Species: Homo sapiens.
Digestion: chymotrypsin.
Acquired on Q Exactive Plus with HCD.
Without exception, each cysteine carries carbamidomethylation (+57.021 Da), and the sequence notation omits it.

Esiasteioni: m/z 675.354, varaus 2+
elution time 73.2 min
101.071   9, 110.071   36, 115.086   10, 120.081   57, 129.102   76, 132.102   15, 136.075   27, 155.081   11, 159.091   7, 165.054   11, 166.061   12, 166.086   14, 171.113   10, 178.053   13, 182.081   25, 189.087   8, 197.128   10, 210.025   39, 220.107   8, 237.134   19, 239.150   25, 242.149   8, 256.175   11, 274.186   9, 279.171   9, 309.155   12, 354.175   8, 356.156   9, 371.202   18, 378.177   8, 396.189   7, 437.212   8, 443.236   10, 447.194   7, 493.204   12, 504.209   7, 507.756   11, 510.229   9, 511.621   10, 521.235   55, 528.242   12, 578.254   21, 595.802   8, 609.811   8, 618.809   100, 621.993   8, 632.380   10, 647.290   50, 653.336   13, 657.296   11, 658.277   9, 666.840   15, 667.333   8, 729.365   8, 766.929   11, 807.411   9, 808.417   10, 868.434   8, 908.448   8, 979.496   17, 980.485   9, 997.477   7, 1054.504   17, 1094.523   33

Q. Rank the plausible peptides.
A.
#1 VRDATWREGFL (99%)

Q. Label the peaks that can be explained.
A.
120.081,imm(F)
1094.523,y(9)
239.150,b(2)-NH3
371.202,b(3)
1054.504,b(9)-NH3
979.496,y(8)
666.840,parent-NH3++
132.102,y(1)
507.756,b(8)++
256.175,b(2)
443.236,b(7)++
279.171,y(2)
807.411,y(6)
729.365,b(6)
868.434,b(7)-NH3
354.175,b(3)-NH3
159.091,imm(W)
997.477,b(8)-NH3

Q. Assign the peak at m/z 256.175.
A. At m/z 256.175: b(2), corresponding to the first 2 residues (VR), charge 1+.

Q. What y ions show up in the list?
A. y1, y2, y6, y8 and y9.

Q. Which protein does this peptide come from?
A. Septin-8 (SEPTIN8, Q92599), residues 473 to 483.